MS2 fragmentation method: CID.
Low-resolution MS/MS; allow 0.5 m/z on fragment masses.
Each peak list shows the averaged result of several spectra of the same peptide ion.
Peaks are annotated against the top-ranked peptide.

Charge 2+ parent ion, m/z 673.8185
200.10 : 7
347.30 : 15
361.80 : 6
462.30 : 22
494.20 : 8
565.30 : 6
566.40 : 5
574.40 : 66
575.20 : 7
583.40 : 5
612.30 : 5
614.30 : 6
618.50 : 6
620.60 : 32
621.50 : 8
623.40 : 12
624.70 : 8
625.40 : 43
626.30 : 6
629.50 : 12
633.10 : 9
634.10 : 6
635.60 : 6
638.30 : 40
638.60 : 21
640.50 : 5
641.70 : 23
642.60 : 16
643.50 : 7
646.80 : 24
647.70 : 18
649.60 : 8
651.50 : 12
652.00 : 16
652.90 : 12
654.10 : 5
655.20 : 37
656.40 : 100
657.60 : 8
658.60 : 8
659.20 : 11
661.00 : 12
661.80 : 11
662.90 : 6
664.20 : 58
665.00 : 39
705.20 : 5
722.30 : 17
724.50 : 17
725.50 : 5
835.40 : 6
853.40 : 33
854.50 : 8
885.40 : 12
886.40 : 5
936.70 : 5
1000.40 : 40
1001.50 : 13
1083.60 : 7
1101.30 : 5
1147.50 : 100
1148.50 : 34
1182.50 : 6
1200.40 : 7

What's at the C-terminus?
Lysine [K].

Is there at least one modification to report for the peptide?
Yes, it bears oxidation on M4.

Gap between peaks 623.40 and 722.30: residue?
The gap is 98.90, which matches valine (V), residue mass 99.07.

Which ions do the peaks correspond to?
* 1147.50 = y9
* 574.40 = y9^2+
* 625.40 = y5
* 1000.40 = y8 or b8
* 638.30 = y10^2+
* 1148.50 = y9 13C
* 853.40 = y7
* 462.30 = y4
* 722.30 = b6
* 724.50 = y6
* 347.30 = y3 or b3
* 885.40 = b7
* 629.50 = y10-18^2+
* 623.40 = b5
* 854.50 = y7 13C
* 494.20 = b4
* 1083.60 = b9-18
* 1200.40 = b10
* 200.10 = b2
* 626.30 = y5 13C
* 1182.50 = b10-18
* 835.40 = y7-18
* 705.20 = b6-17
* 886.40 = b7 13C
* 725.50 = y6 13C
* 1101.30 = b9

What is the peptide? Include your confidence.
- AQFM[Oxidation]EVYDTVK (confident, 99%)

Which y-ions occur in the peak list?
y4, y5, y6, y7, y9 and y10.

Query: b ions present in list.
b2, b4, b5, b6, b7, b9 and b10.

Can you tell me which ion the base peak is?
The identity of the m/z 1147.50 peak is y9: the last 9 residues (FMEVYDTVK), charge 1+.

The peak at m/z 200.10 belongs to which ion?
m/z 200.10 is b2: the first 2 residues (AQ), charge 1+.